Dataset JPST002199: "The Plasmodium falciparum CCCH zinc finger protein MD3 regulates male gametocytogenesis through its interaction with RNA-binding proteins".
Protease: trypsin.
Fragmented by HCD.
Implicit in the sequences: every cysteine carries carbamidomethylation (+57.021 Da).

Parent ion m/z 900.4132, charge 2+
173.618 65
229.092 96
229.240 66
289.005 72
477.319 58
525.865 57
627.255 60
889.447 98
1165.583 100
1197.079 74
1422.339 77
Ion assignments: y8 (889.447) | y10 +YI (1165.583) | b2 +NN (229.092)
ID: NNENYYITNANENVK [weak, 60%]